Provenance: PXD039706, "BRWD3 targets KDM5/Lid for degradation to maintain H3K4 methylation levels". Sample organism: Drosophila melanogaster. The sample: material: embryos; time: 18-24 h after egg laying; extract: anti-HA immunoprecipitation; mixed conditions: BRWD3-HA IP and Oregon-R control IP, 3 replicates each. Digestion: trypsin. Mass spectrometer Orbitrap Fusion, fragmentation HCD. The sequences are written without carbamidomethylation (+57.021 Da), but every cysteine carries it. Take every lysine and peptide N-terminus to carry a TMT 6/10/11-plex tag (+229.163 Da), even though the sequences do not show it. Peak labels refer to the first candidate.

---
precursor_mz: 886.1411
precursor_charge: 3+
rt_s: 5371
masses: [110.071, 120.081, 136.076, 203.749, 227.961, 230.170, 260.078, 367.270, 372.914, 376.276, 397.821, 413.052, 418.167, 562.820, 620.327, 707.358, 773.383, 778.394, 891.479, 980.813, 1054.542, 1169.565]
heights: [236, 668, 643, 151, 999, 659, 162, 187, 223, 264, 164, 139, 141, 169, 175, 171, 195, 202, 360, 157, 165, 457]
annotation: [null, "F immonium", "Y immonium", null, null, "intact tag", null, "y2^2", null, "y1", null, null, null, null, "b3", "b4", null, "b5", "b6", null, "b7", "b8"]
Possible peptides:
- DFQSALYDYFIDTDKK (almost certain, 99%)
Theoretical neutral mass: 2655.4041 Da; Intensity explained: 59%; Bonds covered: 8 of 15; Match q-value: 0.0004; Observed mass: 2655.401 Da